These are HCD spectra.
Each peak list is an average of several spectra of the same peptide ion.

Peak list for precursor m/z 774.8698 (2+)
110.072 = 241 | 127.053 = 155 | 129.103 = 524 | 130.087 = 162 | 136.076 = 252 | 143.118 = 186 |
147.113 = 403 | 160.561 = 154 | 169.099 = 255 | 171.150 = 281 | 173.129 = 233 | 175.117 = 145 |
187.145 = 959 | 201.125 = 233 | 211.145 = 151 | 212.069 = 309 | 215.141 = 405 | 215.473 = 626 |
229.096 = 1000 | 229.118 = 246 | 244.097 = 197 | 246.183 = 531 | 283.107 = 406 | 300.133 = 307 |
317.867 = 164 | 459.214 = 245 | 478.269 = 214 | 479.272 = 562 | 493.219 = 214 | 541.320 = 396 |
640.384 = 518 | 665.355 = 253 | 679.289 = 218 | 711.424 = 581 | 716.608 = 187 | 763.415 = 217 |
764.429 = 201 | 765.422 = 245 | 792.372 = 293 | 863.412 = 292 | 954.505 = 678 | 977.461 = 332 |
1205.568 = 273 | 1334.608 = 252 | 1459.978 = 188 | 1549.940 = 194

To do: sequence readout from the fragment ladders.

Neutral precursor mass: 1547.725 Da, from m/z 774.8698 at charge 2+.

From the C-terminus, the y series, with water plus one proton (19.018) as its origin:
y1 175.117: +156.099 = R
y ion 493.219: +318.102 = a gap (residues unknown)
y ion 679.289: +186.070 = a gap that may be W, or A + D, or E + G (this step gives no order)
y ion 792.372: +113.083 = L/I
y ion 863.412: +71.040 = A
y ion 977.461: +114.049 = N
y ion 1205.568: +228.107 = a gap that may be D + L/I, or E + V, or M + P (this step gives no order)
y ion 1334.608: +129.040 = E
From the final y ion to the full peptide (MH+): 214.12 = a gap that may be L/I + T (this step gives no order)

The b-ion series, read from the N-terminus, with a start of 1.007 (one proton):
b2 215.141: +214.134 = a gap that may be L/I + T (this step gives no order)
b4 459.214: +244.073 = a gap that may be D + E, or M(+15.99) + P (this step gives no order)

Joining the ladders at b 459.214 and y 1205.568: 115.04 = D
Joining the ladders at b 459.214 and y 977.461: 113.06 = L/I

Putting the steps together: (214.134 Da)EDLNAL(186.070 Da)(318.102 Da)R. This is not a full sequence. Read L as L or I.

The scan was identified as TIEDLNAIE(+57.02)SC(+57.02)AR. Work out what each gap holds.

TI accounts for the 214.134 gap (calc. 214.132).
E(+57.02) accounts for the 186.070 gap (calc. 186.064).
SC(+57.02)A accounts for the 318.102 gap (calc. 318.100).
Whole peptide: calculated 1547.725 Da, measured 1547.725.

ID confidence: 99%
Assignments: 175.117: y1 | 187.145: a2 | 215.141: b2 | 459.214: b4 | 493.219: y4 | 679.289: y5 | 792.372: y6 | 863.412: y7 | 977.461: y8 | 1205.568: y10 | 1334.608: y11